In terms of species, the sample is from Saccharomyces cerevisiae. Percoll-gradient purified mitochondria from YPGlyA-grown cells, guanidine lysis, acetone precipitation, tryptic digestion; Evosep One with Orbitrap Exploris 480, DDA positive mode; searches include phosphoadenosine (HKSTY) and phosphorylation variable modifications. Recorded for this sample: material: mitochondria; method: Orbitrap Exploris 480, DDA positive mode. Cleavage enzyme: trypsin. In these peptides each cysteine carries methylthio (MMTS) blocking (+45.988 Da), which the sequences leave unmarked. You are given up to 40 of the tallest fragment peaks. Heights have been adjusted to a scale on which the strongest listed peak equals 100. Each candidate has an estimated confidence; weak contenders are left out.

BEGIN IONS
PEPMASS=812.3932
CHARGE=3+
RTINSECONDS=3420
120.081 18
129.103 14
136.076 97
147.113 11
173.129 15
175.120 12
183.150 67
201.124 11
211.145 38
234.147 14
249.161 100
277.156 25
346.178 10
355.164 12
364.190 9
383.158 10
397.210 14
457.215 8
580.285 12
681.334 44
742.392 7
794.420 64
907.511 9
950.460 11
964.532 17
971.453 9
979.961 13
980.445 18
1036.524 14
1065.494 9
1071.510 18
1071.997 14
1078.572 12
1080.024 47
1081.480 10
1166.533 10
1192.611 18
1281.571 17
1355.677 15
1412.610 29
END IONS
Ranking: {"YISLNDMDKYNNGILTNYQR": "confident, 99%"}
Calculated monoisotopic mass: 2434.1587 Da
Mass error: -0.4 ppm
Cleavages seen: 13 of 19
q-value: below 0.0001
Measured neutral mass: 2434.158 Da
Order not fixed by the main ion series: Y1-I2, N5-D8, N17-Q19
Peak identities: y1 at 175.12, y4 at 580.29, y5 at 681.33, y6 at 794.42, y7 at 907.51, y8 at 964.53, y9 at 1078.57, y10 at 1192.61, y11 at 1355.68, y12++ at 742.39, y16++ at 979.96, y18++ at 1080.02, b2 at 277.16, b3 at 364.19, y16-NH3++ at 971.45, y18-NH3++ at 1071.51, b3-H2O at 346.18, a2 at 249.16, int. IS-CO at 173.13, int. IS at 201.12, immonium Y at 136.08